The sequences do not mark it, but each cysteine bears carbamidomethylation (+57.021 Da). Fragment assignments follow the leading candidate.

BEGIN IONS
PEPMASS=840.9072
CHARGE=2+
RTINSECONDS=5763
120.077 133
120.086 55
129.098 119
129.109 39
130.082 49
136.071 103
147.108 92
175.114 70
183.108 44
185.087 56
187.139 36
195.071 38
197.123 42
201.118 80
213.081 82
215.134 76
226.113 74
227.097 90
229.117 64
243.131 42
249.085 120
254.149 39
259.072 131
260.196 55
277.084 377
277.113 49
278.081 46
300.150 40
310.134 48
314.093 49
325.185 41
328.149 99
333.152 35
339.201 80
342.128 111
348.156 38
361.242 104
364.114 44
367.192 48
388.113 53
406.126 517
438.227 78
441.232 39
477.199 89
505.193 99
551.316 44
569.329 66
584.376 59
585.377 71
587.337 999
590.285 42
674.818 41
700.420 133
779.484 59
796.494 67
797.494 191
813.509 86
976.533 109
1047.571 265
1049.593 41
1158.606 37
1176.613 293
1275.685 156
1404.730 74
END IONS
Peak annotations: 229.117 [int EV], 259.072 [b2-H2O], 260.196 [y2], 277.084 [b2], 328.149 [int PET], 342.128 [b3-CH4SO], 348.156 [int AM[+31.9898]L], 361.242 [y3], 364.114 [int EAM[+31.9898]], 388.113 [b3-H2O], 406.126 [b3], 441.232 [int LPET], 477.199 [a4], 505.193 [b4], 569.329 [y5-H2O], 587.337 [y5], 700.420 [y6], 813.509 [y7], 976.533 [y8], 1047.571 [y9], 1158.606 [y10-H2O], 1176.613 [y10], 1275.685 [y11], 1404.730 [y12]
Top candidate: M[+15.9949]EEVEAM[+31.9898]LLPETLK - 0.90
Modifications: oxidation on M1 and dioxidation on M7; Molecular formula: C71H121N15O27S2; Calculated monoisotopic mass: 1679.7998 Da; Error: +0.0 ppm; Intensity explained: 61%; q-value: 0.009; Protein match: Alpha-1-antichymotrypsin (SERPINA3, P01011); Position in protein: 284-297; Species: Homo sapiens; Order not shown by the fragments: M1-E2, P10-E11, L13-K14

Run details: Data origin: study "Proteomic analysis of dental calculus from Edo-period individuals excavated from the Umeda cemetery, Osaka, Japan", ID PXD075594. Sample from Homo sapiens. The sample: material: dental calculus (archaeological). The proteins underwent trypsin digestion. Mass spectrometer Q Exactive Plus, fragmentation HCD.